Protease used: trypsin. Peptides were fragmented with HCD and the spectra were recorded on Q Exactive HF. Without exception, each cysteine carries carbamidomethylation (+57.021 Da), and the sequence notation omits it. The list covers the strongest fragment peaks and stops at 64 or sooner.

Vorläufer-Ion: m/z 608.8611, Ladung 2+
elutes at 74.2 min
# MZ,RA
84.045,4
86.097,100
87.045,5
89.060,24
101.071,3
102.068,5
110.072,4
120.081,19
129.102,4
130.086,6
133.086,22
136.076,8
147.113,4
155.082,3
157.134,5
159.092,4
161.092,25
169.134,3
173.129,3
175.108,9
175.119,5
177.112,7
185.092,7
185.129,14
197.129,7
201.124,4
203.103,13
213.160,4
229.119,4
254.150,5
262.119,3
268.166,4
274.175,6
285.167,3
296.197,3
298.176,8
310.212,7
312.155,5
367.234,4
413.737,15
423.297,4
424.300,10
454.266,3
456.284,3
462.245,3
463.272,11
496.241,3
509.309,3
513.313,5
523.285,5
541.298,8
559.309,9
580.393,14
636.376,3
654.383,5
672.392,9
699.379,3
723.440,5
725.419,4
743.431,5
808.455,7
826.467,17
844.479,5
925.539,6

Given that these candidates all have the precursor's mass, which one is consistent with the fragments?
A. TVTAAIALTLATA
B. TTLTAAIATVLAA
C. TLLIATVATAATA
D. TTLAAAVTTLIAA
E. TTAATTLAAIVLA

TTLTAAIATVLAA (B).

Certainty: 0.99
Fragment annotation:
86.097: immonium L/I
157.134: internal-AI-CO
161.092: y(2)
173.129: internal-TV-CO
175.108: a(2)
185.092: b(2)-H2O
185.129: internal-AI
201.124: internal-TV
203.103: b(2)
213.160: internal-VL
274.175: y(3)
298.176: b(3)-H2O
456.284: y(5)-H2O
541.298: b(6)-H2O
559.309: b(6)
654.383: b(7)-H2O
672.392: b(7)
725.419: b(8)-H2O
743.431: b(8)
826.467: b(9)-H2O
844.479: b(9)
925.539: b(10)-H2O